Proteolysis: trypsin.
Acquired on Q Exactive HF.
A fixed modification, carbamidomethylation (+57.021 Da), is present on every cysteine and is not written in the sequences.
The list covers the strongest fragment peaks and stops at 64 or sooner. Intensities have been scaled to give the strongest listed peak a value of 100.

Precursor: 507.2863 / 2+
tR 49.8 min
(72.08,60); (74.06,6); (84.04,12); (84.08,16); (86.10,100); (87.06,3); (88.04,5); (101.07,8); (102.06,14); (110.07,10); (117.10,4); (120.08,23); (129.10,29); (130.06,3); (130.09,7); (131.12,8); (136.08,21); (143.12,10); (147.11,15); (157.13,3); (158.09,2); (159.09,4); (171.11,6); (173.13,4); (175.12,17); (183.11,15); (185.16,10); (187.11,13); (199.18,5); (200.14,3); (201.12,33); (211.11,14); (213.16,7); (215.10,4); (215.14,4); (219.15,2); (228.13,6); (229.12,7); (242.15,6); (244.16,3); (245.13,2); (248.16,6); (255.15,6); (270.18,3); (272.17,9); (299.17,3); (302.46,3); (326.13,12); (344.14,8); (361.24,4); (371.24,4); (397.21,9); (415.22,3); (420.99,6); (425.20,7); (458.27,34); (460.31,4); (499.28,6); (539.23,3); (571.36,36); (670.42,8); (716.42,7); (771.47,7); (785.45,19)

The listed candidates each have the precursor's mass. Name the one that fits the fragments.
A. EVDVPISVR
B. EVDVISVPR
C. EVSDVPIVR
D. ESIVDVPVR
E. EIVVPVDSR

Result: B, EVDVISVPR.

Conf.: 99%
Fragment assignments: Imm-V (72.08), Imm-E-18 (84.04), Imm-L/I (86.10), Imm-D (88.04), a1 (102.06), y1-17 (158.09), y1 (175.12), internal VI-28 (185.16), internal SV (187.11), a2 (201.12), b2-18 (211.11), internal VI (213.16), internal VD (215.10), b2 (229.12), y2-17 (255.15), y2 (272.17), b3-18 (326.13), b3 (344.14), y3 (371.24), internal DVIS (415.22), b4-18 (425.20), y4 (458.27), y5 (571.36), y6 (670.42), y7 (785.45)